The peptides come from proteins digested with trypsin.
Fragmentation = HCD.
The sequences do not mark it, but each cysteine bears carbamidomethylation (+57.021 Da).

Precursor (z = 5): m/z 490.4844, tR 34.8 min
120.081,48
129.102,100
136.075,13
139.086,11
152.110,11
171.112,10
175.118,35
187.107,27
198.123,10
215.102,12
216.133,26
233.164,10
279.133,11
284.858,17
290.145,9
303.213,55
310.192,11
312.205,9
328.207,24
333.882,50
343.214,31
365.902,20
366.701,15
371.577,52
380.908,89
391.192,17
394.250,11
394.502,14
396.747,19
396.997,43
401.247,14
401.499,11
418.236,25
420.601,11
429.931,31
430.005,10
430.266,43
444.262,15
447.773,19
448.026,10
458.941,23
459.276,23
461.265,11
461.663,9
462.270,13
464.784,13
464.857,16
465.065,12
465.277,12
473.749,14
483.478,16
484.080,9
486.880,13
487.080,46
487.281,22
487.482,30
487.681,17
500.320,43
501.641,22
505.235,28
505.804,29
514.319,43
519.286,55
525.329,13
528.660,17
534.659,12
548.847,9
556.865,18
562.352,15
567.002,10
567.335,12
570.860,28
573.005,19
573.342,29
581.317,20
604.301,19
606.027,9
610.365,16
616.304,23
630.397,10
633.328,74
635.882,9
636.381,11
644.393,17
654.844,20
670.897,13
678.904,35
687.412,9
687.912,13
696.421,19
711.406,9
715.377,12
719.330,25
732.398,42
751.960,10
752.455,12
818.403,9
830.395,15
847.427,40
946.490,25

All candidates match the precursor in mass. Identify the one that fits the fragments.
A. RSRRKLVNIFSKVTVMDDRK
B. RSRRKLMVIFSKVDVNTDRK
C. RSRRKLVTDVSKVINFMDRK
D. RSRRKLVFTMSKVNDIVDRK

RSRRKLMVIFSKVDVNTDRK, candidate B.

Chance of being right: 99%
Peak annotations: 120.081: F immonium; 129.102: y1-H2O; 152.110: y2²⁺; 187.107: int(VD-CO); 198.123: int(SK-H2O); 215.102: int(VD); 216.133: int(SK); 303.213: y2; 310.192: b7³⁺; 343.214: b8³⁺; 366.701: y6²⁺; 380.908: b9³⁺; 418.236: y3; 429.931: b10³⁺; 430.266: b10³⁺+i; 458.941: b11³⁺; 459.276: b11³⁺+i; 462.270: int(FSKV); 464.784: b7²⁺; 473.749: y8²⁺; 486.880: prec-H2O⁵⁺; 487.080: prec-NH3⁵⁺; 487.281: prec-NH3⁵⁺+i; 487.482: prec-NH3⁵⁺+2i; 487.681: prec-NH3⁵⁺+3i; 501.641: b12³⁺; 505.804: b8-NH3²⁺; 514.319: b8²⁺; 519.286: y4; 534.659: b13³⁺; 562.352: b9-NH3²⁺; 570.860: b9²⁺; 573.005: b14³⁺; 573.342: b14³⁺+i; 581.317: y10²⁺; 606.027: b15³⁺; 616.304: y5-NH3; 633.328: y5; 635.882: b10-NH3²⁺; 636.381: b10-NH3²⁺+i; 644.393: b10²⁺; 654.844: y11²⁺; 678.904: b11-H2O²⁺; 687.912: b11²⁺; 715.377: y6-NH3; 732.398: y6; 751.960: b12²⁺; 752.455: b12²⁺+i; 830.395: y7-NH3; 847.427: y7; 946.490: y8